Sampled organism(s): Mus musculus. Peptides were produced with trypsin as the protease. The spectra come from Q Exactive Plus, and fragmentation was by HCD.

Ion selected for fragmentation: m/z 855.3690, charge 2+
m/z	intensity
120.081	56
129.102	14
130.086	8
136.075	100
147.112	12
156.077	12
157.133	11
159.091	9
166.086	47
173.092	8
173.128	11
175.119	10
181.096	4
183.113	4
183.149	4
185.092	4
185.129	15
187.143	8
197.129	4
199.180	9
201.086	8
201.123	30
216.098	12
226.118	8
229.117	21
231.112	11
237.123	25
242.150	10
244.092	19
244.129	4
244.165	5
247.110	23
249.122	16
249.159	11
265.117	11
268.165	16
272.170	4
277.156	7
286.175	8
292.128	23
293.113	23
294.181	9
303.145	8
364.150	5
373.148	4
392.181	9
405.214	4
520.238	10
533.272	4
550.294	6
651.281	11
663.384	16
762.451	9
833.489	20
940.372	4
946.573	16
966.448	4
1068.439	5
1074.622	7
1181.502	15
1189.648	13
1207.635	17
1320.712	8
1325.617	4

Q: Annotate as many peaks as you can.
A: 166.09 = y1, 237.12 = y2, 229.12 = b2, 392.18 = b3, 520.24 = b4, 651.28 = b5, 940.37 = b8, 1068.44 = b9, 1181.50 = b10, 201.12 = a2, 364.15 = int YEA, 405.21 = int LYQ, 120.08 = imm(F), 136.08 = imm(Y)

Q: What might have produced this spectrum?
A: DLYQMSDSQLYEAF
Confidence: 99%

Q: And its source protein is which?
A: Dihydropyrimidinase-related protein 1 (Crmp1, P97427), residues 172 to 185.

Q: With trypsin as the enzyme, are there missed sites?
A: None.

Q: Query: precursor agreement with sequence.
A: The m/z calculates to 855.3718, so the error is -3.3 ppm.